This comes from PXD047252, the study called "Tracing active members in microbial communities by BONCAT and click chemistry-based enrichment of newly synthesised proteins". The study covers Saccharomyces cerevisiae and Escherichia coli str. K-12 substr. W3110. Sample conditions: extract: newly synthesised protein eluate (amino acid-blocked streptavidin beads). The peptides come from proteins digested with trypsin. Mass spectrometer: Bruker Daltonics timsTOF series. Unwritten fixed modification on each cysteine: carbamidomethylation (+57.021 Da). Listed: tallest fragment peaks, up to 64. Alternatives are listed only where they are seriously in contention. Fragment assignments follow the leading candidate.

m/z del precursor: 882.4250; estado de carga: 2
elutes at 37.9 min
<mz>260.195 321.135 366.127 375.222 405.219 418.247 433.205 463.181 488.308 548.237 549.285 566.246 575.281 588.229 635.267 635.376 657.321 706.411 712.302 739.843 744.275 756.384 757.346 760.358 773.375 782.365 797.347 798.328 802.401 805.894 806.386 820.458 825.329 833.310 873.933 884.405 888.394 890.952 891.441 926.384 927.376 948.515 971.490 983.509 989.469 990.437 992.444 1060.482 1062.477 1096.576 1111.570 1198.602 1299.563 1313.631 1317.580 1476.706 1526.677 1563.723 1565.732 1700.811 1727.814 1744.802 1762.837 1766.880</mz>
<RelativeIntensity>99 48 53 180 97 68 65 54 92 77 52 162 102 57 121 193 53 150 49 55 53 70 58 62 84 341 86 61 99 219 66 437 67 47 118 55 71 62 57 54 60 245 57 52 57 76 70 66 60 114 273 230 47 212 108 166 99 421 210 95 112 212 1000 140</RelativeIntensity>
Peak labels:
820.458: y7
1563.723: y13
782.365: y13++
1111.570: y9
948.515: y8
1198.602: y10
1313.631: y11
635.376: y5
375.222: y3
1476.706: y12
566.246: b5
706.411: y6
635.267: b6-H2O
260.195: y2
488.308: y4
773.375: y13-H2O++
548.237: b5-H2O
433.205: b4-H2O
798.328: b7-H2O
927.376: b8-NH3
926.384: b8-H2O
366.127: internal-SYD
657.321: y11++
Interpretation: TVSYDSYQNAFIDLK
Match confidence: confident
Modified residues: none
Theoretical neutral mass: 1762.8414 Da
Order not fixed by the main ion series: T1-V2, L14-K15